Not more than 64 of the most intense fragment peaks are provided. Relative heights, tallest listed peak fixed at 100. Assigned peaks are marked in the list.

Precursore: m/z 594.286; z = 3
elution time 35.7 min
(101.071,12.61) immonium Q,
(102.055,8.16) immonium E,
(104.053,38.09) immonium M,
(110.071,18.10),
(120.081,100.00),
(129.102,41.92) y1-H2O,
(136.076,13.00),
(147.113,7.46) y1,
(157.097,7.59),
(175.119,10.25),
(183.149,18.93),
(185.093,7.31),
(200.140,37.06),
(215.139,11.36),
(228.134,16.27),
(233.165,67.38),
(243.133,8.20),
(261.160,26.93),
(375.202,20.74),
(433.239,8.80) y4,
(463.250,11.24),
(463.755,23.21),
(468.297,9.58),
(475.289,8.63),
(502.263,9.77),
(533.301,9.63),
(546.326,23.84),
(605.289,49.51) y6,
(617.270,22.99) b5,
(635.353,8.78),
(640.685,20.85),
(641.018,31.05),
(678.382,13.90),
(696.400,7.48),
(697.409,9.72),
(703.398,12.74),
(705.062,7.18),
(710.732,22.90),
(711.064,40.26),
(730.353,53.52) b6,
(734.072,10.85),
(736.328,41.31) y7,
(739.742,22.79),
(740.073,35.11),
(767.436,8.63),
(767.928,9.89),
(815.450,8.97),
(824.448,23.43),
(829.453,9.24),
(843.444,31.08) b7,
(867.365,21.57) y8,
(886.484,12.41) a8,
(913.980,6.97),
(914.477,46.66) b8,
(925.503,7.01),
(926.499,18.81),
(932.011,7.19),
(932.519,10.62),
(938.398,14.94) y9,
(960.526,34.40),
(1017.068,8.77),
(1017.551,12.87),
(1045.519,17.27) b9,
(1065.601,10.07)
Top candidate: ARMEELLAMMGDGTQK - near certain
Calculated mass: 1779.8318 Da
Explained intensity: 33%
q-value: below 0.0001
Precursor neutral mass: 1779.836 Da

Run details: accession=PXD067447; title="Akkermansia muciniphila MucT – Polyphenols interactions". Organism: Akkermansia muciniphila ATCC BAA-835. Protease for the digest: trypsin. The mass spectrometer used was Orbitrap Exploris 480, with HCD as the fragmentation method.